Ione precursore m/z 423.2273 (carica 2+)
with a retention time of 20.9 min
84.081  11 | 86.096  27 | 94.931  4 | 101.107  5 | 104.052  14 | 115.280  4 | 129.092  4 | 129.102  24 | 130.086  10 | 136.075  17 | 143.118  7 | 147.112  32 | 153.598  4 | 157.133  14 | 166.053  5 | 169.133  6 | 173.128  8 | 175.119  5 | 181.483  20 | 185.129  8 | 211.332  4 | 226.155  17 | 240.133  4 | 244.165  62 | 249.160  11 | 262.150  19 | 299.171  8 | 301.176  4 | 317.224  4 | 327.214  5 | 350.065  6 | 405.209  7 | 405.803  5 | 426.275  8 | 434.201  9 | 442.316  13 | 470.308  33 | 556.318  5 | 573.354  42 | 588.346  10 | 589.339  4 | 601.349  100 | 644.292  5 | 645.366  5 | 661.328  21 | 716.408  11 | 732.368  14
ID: IANLGDSR
Estimated confidence: 99%
Theoretical neutral mass: 844.4403 Da
Mass error: -0.3 ppm
Backbone bonds with an ion: 6 of 7
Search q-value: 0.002
Protein match: Integrin-linked kinase-associated serine/threonine phosphatase 2C (ILKAP, Q9H0C8)
Taxon: Homo sapiens
Ions assigned: L/I immonium = 86.096, y(6) = 661.328, y(2) = 262.150, y(7) = 732.368, a(2) = 157.133, y(4) = 434.201, b(3) = 299.171, b(2) = 185.129, y(1) = 175.119, y(6)-NH3 = 644.292

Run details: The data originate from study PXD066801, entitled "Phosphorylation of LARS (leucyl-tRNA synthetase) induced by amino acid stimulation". Sample species: Homo sapiens. Sample details: strain: HEK293T; material: cells; genotype: overexpression of FLAG-tagged LARS; extract: anti-FLAG affinity purification, in-gel digest of LARS band. Protease: trypsin. Source instrument: Orbitrap Eclipse.